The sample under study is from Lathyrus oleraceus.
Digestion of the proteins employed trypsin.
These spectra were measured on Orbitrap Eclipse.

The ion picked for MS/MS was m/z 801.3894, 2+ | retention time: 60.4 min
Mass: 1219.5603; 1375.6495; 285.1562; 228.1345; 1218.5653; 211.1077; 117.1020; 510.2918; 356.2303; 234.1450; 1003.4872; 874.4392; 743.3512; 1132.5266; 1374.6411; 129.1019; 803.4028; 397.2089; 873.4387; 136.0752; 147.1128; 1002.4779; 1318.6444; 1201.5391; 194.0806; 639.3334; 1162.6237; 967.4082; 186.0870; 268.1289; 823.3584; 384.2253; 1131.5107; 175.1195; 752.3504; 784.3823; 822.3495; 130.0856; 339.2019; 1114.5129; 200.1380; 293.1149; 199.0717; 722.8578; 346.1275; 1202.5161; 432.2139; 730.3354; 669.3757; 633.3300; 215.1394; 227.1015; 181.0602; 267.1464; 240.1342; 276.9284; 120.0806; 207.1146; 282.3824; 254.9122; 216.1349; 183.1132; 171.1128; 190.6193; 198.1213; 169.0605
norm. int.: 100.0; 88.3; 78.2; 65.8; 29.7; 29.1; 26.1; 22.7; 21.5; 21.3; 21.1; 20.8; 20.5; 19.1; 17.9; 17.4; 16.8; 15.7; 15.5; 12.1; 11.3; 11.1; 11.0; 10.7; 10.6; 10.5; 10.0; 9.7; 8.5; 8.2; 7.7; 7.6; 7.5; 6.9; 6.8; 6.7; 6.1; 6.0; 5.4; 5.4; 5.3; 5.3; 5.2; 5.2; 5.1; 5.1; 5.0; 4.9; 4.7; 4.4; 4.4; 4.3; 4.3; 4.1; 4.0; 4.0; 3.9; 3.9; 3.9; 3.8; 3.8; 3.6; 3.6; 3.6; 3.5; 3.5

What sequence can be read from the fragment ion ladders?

Given a precursor m/z of 801.3894 and a charge of 2+, the neutral mass equals 1600.764 Da.

Take water plus a proton (19.018) as the start and read the y series from the C-terminus:
y1 147.1128: +128.0950 = K
y2 234.1450: +87.0322 = S
y3 397.2089: +163.0639 = Y
y4 510.2918: +113.0829 = L/I
y5 639.3334: +129.0416 = E
y7 873.4387: +234.1053 = a gap that could be A + Y, or F + S, or H + P
y8 1002.4779: +129.0392 = E
y9 1131.5107: +129.0328 = a gap consistent with E
y(n) 1374.6411: +243.1304 = a gap that could be D + K, or R + S
End of the y ladder to MH+: 227.13 = a gap that could be A + R, or L/I + N, or Q + V

In the b series, reading runs from the N-terminus and begins at a proton (1.007):
b2 228.1345: +227.1272 = a gap that could be A + R, or L/I + N, or Q + V
b3 285.1562: +57.0217 = G
b4 384.2253: +99.0691 = V

Given the precursor mass, the b ion at 384.2253 and the y ion at 1131.5107 break bonds that are 87.04 apart: S

What the steps support is [227.1272 Da]GVS[129.0328 Da]E[234.1053 Da]ELYSK; they leave the rest open. Read L as L or I.

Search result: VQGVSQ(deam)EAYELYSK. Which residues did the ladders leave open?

227.1272: VQ, 227.127 by calculation
129.0328: Q(deam), 129.043 by calculation
234.1053: AY, 234.100 by calculation
Calculated mass 1600.762 Da; observed 1600.764 Da.

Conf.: firm
Assigned peaks: 129.1019 y1-H2O | 130.0856 y1-NH3 | 136.0752 immonium Y | 147.1128 y1 | 186.0870 internal QG | 200.1380 a2 | 211.1077 b2-NH3 | 216.1349 y2-H2O | 228.1345 b2 | 234.1450 y2 | 267.1464 b3-H2O | 268.1289 b3-NH3 | 285.1562 b3 | 293.1149 internal YE | 346.1275 internal SQ(deam)E | 356.2303 a4 | 384.2253 b4 | 397.2089 y3 | 510.2918 y4 | 639.3334 y5 | 784.3823 y6-H2O | 873.4387 y7 | 1002.4779 y8 | 1131.5107 y9 | 1201.5391 y10-NH3 | 1218.5653 y10 | 1374.6411 y12